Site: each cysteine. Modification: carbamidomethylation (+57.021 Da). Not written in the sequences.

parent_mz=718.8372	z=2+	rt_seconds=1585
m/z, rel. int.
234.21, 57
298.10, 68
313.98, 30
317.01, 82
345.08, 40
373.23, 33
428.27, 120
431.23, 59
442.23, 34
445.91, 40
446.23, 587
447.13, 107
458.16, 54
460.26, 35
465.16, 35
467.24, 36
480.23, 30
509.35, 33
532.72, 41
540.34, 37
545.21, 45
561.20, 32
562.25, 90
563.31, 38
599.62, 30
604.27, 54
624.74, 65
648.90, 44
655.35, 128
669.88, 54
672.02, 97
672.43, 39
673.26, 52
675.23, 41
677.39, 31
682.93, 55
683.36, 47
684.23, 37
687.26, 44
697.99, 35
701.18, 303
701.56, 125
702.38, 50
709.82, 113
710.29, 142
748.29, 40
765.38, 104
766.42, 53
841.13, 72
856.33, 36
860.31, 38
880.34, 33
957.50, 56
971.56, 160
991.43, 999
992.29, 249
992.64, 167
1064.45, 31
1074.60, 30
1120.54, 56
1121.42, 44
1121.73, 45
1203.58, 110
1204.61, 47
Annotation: 234.21: y2; 765.38: y7; 991.43: y9; 1120.54: y10; 317.01: b3; 446.23: b4; 672.43: b6; 1074.60: b10; 1203.58: b11; 748.29: y7-NH3; 428.27: b4-H2O; 655.35: b6-NH3; 709.82: prec-H2O 2+; 447.13: b4 isotope; 766.42: y7 isotope; 992.29: y9 isotope; 1121.42: y10 isotope; 1204.61: b11 isotope
Call: MGKEPEPYAAESK
Probability: 98%
Could also be: none
Modifications: none
Calculated monoisotopic mass: 1435.6653 Da
Error: -3.8 ppm
Explained intensity: 52%
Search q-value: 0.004
Protein match: Uncharacterized protein (AB1Y20_012749, A0AB34IIR4)
Residues: 351-363
Organism: Prymnesium parvum
Measured neutral mass: 1435.660 Da
Order not shown by the fragments: M1-K3, P5-E6, P7-A10, S12-K13

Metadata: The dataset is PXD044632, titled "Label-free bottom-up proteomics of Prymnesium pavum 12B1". The sample material stems from Prymnesium parvum. Sample conditions: strain: 12B1; material: lyophilized cell pellet; extract: tryptic peptides (urea/SDS lysate). Peptides were generated by digestion with trypsin. For these measurements the instrument was Orbitrap Fusion and fragmentation was done by CID. Fragment masses are of low resolution, good to about 0.5 m/z.